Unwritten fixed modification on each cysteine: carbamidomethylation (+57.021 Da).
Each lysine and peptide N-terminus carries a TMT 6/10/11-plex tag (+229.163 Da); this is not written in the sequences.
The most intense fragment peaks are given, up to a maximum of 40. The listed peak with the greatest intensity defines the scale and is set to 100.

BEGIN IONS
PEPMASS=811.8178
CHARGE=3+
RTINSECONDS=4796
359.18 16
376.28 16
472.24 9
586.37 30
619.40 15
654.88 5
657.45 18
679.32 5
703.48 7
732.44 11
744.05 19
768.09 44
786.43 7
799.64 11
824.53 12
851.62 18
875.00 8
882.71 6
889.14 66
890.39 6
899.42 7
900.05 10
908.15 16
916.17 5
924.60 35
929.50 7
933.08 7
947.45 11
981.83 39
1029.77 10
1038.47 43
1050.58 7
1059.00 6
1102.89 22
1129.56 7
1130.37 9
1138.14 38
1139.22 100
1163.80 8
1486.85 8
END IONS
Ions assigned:
| m/z | ion |
|---|---|
| 376.28 | y1 +K |
| 586.37 | y3 +PL |
| 657.45 | y4 +A |
| 786.43 | y5 +E |
| 1050.58 | y7 +E(na)L |
| 1163.80 | y8 +L |
| 1486.85 | y11 +PIL |
| 744.05 | y11(2+) |
| 851.62 | y13(2+) +SQ |
| 908.15 | y14(2+) +L |
| 981.83 | y15(2+) +F |
| 1038.47 | y16(2+) +I |
| 359.18 | b1 +E |
| 472.24 | b2 +I |
| 619.40 | b3 +F |
| 732.44 | b4 +L |
| 947.45 | b6 +SQ |
| 768.09 | b11(2+) |
| 824.53 | b12(2+) +L |
| 889.14 | b13(2+) +E |
| 924.60 | b14(2+) +A |
| 1029.77 | b16(2+) +PL |
| 929.50 | b6-H2O |
Shortlist:
* EIFLSQPILLELEAPLK + a sodium ion in place of a proton (+21.982 Da) (site open) [probable, 90%]
Observed mass: 2432.432 Da

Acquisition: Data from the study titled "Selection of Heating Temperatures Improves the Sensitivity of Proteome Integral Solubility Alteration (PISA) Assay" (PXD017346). Taxonomy: Homo sapiens. Sample details: material: cell line lysate. Enzyme: trypsin. Tandem mass spectra were obtained on Orbitrap Fusion by means of CID fragmentation. Low-resolution MS/MS; allow 0.5 m/z on fragment masses.